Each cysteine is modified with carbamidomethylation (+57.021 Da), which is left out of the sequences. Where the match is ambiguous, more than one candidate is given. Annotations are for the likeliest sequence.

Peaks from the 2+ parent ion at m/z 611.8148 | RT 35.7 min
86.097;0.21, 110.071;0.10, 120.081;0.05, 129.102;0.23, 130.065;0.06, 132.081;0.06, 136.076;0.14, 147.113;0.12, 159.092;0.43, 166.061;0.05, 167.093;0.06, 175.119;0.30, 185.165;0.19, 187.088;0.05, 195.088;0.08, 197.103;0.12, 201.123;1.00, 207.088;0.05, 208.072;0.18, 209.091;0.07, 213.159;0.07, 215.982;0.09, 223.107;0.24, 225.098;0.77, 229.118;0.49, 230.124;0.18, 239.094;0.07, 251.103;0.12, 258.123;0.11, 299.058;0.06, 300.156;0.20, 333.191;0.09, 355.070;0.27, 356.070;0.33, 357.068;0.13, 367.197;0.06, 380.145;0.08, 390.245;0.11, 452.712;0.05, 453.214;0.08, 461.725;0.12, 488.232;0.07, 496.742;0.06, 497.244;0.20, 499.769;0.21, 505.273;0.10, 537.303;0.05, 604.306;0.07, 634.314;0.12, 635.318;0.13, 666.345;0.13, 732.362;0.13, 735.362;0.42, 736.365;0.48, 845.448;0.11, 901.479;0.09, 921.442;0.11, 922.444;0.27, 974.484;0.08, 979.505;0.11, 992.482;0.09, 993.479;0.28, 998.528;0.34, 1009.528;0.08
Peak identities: 225.10 [b2] | 159.09 [W immonium] | 998.53 [y8] | 129.10 [y1-H2O] | 499.77 [y8++] | 86.10 [L/I immonium] | 666.35 [int. PPTQLE] | 197.10 [a2] | 147.11 [y1] | 110.07 [H immonium] | 333.19 [y2] | 901.48 [y7] | 537.30 [int. PPTQL] | 207.09 [b2-H2O]
Best candidate: SHPPTQLEWK (fairly high, 90%)
Backbone bonds with an ion: 4 of 9
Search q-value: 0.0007
From protein: Myosin XVB (Myo15b, I7HPW8)
Measured neutral mass: 1221.615 Da
Likely co-fragmented peptide: DIAWTEDSKR (2+, m/z 610.80): 175.12 [y1] | 229.12 [b2] | 300.16 [b3] | 390.25 [y3] | 505.27 [y4] | 634.31 [y5] | 735.36 [y6] | 921.44 [y7] | 992.48 [y8]

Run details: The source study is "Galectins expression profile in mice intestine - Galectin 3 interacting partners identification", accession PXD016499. The biological material was derived from Mus musculus. Sample conditions: strain: C57BL/6; material: jejunum enterocytes. The protein sample was treated with trypsin for digestion. MS/MS fragmentation: HCD.